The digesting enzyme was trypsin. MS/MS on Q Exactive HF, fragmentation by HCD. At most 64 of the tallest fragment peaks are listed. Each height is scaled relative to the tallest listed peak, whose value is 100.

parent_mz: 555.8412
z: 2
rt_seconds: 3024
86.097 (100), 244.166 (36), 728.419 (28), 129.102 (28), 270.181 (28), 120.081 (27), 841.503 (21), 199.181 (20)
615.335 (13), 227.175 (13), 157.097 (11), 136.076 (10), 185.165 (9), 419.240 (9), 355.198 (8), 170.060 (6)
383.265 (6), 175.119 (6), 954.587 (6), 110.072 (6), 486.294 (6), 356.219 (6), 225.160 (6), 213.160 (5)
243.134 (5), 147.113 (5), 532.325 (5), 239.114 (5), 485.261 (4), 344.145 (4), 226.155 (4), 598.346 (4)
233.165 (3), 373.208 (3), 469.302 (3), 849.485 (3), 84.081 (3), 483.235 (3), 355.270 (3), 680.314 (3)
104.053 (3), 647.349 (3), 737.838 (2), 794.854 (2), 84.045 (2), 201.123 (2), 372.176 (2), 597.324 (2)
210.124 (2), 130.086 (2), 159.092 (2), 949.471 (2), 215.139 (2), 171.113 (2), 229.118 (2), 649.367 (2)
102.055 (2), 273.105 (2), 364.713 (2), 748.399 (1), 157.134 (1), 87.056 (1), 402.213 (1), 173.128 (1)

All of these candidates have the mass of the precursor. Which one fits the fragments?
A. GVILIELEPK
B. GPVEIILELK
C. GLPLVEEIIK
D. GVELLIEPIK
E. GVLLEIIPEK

A, which is GVILIELEPK.

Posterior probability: 99%
Marked peaks: Imm-E-H2O at 84.05; Imm-K-NH3 at 84.08; Imm-L/I at 86.10; Imm-E at 102.06; a2 at 129.10; y1-NH3 at 130.09; y1 at 147.11; b2 at 157.10; VI-CO internal at 185.17; IL-CO internal at 199.18; VI internal at 213.16; IE-CO internal at 215.14; y2-H2O at 226.16; IL internal at 227.18; IE internal at 243.13; y2 at 244.17; b3 at 270.18; y3-H2O at 355.20; a4 at 355.27; LIE internal at 356.22; y6++ at 364.71; ELE internal at 372.18; y3 at 373.21; b4 at 383.27; ILIE internal at 469.30; IELE internal at 485.26; y4 at 486.29; y5-H2O at 597.32; y5 at 615.34; y6 at 728.42; y7 at 841.50; y8 at 954.59